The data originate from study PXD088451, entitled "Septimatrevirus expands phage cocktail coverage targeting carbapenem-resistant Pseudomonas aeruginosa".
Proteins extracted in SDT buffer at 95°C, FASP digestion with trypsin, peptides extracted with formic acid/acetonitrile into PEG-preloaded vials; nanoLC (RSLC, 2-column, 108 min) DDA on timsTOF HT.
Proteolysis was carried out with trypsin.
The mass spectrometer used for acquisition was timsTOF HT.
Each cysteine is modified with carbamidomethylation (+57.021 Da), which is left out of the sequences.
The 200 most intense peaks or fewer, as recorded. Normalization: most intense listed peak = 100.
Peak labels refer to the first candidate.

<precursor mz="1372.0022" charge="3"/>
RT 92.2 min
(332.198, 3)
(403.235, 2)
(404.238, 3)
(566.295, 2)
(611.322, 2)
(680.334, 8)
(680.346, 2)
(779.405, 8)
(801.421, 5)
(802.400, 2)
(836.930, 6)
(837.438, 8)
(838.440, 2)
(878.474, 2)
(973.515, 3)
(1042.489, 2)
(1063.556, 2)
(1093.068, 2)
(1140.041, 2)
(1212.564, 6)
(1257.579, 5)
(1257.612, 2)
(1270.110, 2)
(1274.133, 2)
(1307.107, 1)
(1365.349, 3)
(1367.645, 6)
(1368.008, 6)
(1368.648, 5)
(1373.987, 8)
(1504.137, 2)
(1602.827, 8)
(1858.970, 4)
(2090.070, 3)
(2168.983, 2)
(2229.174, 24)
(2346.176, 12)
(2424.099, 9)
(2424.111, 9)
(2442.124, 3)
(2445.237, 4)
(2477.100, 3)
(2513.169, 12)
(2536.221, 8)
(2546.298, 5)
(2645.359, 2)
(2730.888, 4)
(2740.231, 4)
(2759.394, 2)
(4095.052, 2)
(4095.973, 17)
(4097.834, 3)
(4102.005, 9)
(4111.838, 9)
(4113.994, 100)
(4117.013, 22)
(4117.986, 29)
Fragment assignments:
ion	m/z
y3	332.198
y4	403.235
y5	566.295
y6	680.334
y7	779.405
y15^2	801.421
y16^2	836.930
y16^2+i	837.438
y8	878.474
y19^2	973.515
y10	1063.556
y18	1858.970
y21	2090.070
b19	2168.983
y23	2346.176
b22-H2O	2424.111
b22	2442.124
y24	2445.237
b23	2513.169
y25	2546.298
y26	2645.359
y27	2759.394
prec	4113.994
Candidate: [Formyl]-WTTPIMYDGYVNVTVQQGSSSVAPEAIQNAVVNYAQGK 0.35
Neutral mass: 4112.985 Da